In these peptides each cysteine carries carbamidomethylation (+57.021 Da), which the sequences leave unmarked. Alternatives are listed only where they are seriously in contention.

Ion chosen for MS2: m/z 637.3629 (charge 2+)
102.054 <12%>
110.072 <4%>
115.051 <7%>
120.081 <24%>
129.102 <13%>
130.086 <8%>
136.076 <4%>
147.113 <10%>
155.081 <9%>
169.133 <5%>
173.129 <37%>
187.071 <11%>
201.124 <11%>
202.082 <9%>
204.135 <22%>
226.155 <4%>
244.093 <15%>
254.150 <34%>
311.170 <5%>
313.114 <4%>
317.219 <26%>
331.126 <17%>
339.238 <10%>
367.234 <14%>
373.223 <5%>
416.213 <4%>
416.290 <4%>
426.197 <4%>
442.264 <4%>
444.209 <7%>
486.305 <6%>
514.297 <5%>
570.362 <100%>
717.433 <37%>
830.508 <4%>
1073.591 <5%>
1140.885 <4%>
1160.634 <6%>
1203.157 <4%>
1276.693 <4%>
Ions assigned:
mz,ion
147.11,y1+ +K
204.14,y2+ +G
317.22,y3+ +I
416.29,y4+ +V
570.36,y6+ +PG
717.43,y7+ +F
830.51,y8+ +I
1160.63,y12+
201.12,b2+ +IS
444.21,b5+ +GGE
129.10,y1-H2O+
130.09,y1-NH3+
426.20,b5-H2O+
173.13,a2+
416.21,a5+
115.05,int(GG)
155.08,int(PG)
187.07,int(GE)
202.08,int(SGG)
244.09,int(GGE)
254.15,int(PGV)
331.13,int(SGGE)
367.23,int(PGVI)
102.05,imm E
120.08,imm F
Interpretation: ISGGEIFPGVIGK (very high, 99%)
Modified residues: none; Chemical formula: C59H96N14O17; Bond coverage: 9 of 12; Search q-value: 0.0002; Source protein: Sarcosine reductase complex component B subunitalpha (TPE_0161, S5ZJE4); Location: 72-84

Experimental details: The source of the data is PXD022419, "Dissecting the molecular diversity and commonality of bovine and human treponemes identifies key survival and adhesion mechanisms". Sample conditions: organism: Treponema pedis; material: cell pellet. Proteins were digested with trypsin. Run on Q Exactive.